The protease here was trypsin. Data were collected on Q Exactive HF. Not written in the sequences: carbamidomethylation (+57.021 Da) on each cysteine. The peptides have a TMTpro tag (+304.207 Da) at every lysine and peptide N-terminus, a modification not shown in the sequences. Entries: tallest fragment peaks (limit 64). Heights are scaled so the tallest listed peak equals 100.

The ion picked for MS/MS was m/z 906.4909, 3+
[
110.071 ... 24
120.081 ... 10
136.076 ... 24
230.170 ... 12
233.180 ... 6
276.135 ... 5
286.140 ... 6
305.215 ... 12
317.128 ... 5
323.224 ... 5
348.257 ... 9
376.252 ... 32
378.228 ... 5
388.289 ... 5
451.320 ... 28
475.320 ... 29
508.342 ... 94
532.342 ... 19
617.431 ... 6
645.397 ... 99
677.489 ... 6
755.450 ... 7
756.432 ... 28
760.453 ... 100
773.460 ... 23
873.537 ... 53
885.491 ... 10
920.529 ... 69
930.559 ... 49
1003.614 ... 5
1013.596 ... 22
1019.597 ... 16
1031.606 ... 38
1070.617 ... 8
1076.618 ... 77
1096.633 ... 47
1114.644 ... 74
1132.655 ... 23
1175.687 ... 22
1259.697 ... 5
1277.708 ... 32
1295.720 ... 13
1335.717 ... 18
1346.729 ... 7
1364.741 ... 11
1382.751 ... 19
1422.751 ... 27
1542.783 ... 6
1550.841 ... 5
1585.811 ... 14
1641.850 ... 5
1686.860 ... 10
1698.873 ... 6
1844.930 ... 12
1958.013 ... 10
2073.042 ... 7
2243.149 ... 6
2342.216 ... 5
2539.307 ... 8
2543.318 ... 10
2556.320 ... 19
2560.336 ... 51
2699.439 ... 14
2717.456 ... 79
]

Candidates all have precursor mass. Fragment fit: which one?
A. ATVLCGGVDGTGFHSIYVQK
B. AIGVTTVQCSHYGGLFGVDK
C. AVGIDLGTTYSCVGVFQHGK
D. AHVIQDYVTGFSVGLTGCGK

C; AVGIDLGTTYSCVGVFQHGK.

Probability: 99%
Annotated peaks:
760.453: b5
645.397: y3
508.342: y2
2717.456: precursor
1076.618: y7
1114.644: b9-H2O
920.529: y5
873.537: b6
930.559: b7
1031.606: b8
376.252: b1
1277.708: b10-H2O
475.320: b2
756.432: y4-NH3
451.320: y1
1422.751: y10
136.076: imm(Y)
110.071: imm(H)
1132.655: b9
773.460: y4
1013.596: b8-H2O
1175.687: y8
532.342: b3
1382.751: b11
1335.717: y9
1019.597: y6
1585.811: y11
1295.720: b10
1844.930: y14
305.215: whole tag
1364.741: b11-H2O
1958.013: y15
120.081: imm(F)
1686.860: y12
348.257: a1
755.450: y4-H2O
1542.783: b12
1698.873: b14
2243.149: y18
286.140: int(GID)
2342.216: y19
1003.614: a8
317.128: int(CVG)
276.135: int(FQ)
1641.850: b13